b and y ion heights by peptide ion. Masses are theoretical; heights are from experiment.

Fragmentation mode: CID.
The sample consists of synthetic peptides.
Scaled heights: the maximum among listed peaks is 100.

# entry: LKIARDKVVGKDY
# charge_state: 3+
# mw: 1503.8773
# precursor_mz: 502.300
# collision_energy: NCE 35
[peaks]
m/z=182.081; I=3; id=y_1
m/z=242.186; I=10; id=b_2
m/z=297.108; I=3; id=y_2
m/z=340.684; I=2; id=y_6++
m/z=349.221; I=3; id=b_6++
m/z=355.270; I=4; id=b_3
m/z=404.732; I=7; id=y_7++
m/z=413.269; I=15; id=b_7++
m/z=425.203; I=3; id=y_3
m/z=426.307; I=2; id=b_4
m/z=462.803; I=21; id=b_8++
m/z=482.225; I=14; id=y_4
m/z=512.337; I=3; id=b_9++
m/z=540.296; I=5; id=y_9++
m/z=575.814; I=16; id=y_10++
m/z=581.293; I=20; id=y_5
m/z=582.409; I=7; id=b_5
m/z=604.896; I=12; id=b_11++
m/z=632.356; I=100; id=y_11++
m/z=662.409; I=20; id=b_12++
m/z=680.361; I=11; id=y_6
m/z=696.404; I=16; id=y_12++
m/z=697.436; I=9; id=b_6
m/z=808.456; I=2; id=y_7
m/z=825.531; I=3; id=b_7
m/z=924.599; I=1; id=b_8

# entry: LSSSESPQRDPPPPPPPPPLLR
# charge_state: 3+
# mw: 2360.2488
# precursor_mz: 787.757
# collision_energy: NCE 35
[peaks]
m/z=346.726; I=2; id=y_6++
m/z=395.253; I=5; id=y_7++
m/z=443.779; I=12; id=y_8++
m/z=492.305; I=20; id=y_9++
m/z=540.832; I=30; id=y_10++
m/z=589.358; I=22; id=y_11++
m/z=591.262; I=1; id=b_6
m/z=592.781; I=4; id=b_11++
m/z=595.393; I=2; id=y_5
m/z=637.885; I=100; id=y_12++
m/z=641.307; I=22; id=b_12++
m/z=689.833; I=30; id=b_13++
m/z=692.445; I=4; id=y_6
m/z=695.398; I=6; id=y_13++
m/z=738.360; I=20; id=b_14++
m/z=773.449; I=3; id=y_14++
m/z=886.551; I=32; id=y_8
m/z=929.520; I=9; id=y_17++
m/z=972.474; I=5; id=b_9
m/z=983.604; I=24; id=y_9
m/z=994.042; I=1; id=y_18++
m/z=1080.656; I=16; id=y_10
m/z=1087.501; I=53; id=b_10
m/z=1177.709; I=1; id=y_11
m/z=1184.554; I=12; id=b_11
m/z=1281.607; I=9; id=b_12
m/z=1378.660; I=4; id=b_13
m/z=1475.713; I=1; id=b_14

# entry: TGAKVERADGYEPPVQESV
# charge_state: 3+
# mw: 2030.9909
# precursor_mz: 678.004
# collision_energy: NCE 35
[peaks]
m/z=205.118; I=1; id=y_2
m/z=334.161; I=2; id=y_3
m/z=462.219; I=4; id=y_4
m/z=574.788; I=3; id=b_11++
m/z=639.310; I=100; id=b_12++
m/z=687.836; I=2; id=b_13++
m/z=755.393; I=21; id=y_7
m/z=785.897; I=43; id=b_15++
m/z=849.926; I=34; id=b_16++
m/z=914.447; I=35; id=b_17++
m/z=957.963; I=8; id=b_18++

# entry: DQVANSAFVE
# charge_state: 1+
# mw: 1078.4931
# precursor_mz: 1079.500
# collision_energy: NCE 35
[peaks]
m/z=528.241; I=3; id=b_5
m/z=615.273; I=5; id=b_6
m/z=666.309; I=5; id=y_6
m/z=686.310; I=10; id=b_7
m/z=737.346; I=5; id=y_7
m/z=833.379; I=30; id=b_8
m/z=836.415; I=3; id=y_8
m/z=932.447; I=100; id=b_9

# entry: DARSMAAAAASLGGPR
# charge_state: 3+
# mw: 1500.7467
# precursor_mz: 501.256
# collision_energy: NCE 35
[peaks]
m/z=175.119; I=1; id=y_1
m/z=272.172; I=4; id=y_2
m/z=329.193; I=36; id=y_3
m/z=352.163; I=2; id=b_7++
m/z=364.706; I=3; id=y_8++
m/z=386.215; I=100; id=y_4
m/z=387.682; I=29; id=b_8++
m/z=400.225; I=3; id=y_9++
m/z=423.200; I=25; id=b_9++
m/z=435.743; I=2; id=y_10++
m/z=458.719; I=28; id=b_10++
m/z=471.262; I=1; id=y_11++
m/z=558.777; I=48; id=b_12++
m/z=586.331; I=19; id=y_6
m/z=587.288; I=45; id=b_13++
m/z=615.798; I=6; id=b_14++
m/z=632.282; I=2; id=b_6
m/z=657.368; I=12; id=y_7
m/z=658.349; I=4; id=y_14++
m/z=703.319; I=5; id=b_7
m/z=728.405; I=4; id=y_8
m/z=774.356; I=6; id=b_8
m/z=845.393; I=3; id=b_9

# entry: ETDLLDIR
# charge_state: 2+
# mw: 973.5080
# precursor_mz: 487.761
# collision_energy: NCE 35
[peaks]
m/z=175.119; I=8; id=y_1
m/z=231.098; I=3; id=b_2
m/z=288.203; I=33; id=y_2
m/z=372.716; I=9; id=y_6++
m/z=403.230; I=100; id=y_3
m/z=423.240; I=4; id=y_7++
m/z=459.209; I=4; id=b_4
m/z=516.314; I=67; id=y_4
m/z=572.293; I=4; id=b_5
m/z=629.398; I=4; id=y_5
m/z=687.320; I=7; id=b_6
m/z=744.425; I=9; id=y_6

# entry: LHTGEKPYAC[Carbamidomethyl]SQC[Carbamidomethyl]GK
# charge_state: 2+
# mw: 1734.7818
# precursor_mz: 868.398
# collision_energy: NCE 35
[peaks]
m/z=251.150; I=7; id=b_2
m/z=352.198; I=9; id=b_3
m/z=364.165; I=10; id=y_3
m/z=492.223; I=4; id=y_4
m/z=538.262; I=22; id=b_5
m/z=579.255; I=10; id=y_5
m/z=599.771; I=5; id=y_10++
m/z=666.357; I=26; id=b_6
m/z=692.803; I=3; id=y_12++
m/z=739.286; I=12; id=y_6
m/z=743.327; I=44; id=y_13++
m/z=766.835; I=3; id=b_13++
m/z=795.345; I=6; id=b_14++
m/z=810.323; I=15; id=y_7
m/z=811.856; I=11; id=y_14++
m/z=926.473; I=7; id=b_8
m/z=997.510; I=8; id=b_9
m/z=1070.439; I=100; id=y_9
m/z=1157.541; I=6; id=b_10
m/z=1198.534; I=23; id=y_10
m/z=1244.573; I=3; id=b_11
m/z=1327.577; I=5; id=y_11
m/z=1372.631; I=7; id=b_12
m/z=1384.598; I=22; id=y_12
m/z=1485.646; I=23; id=y_13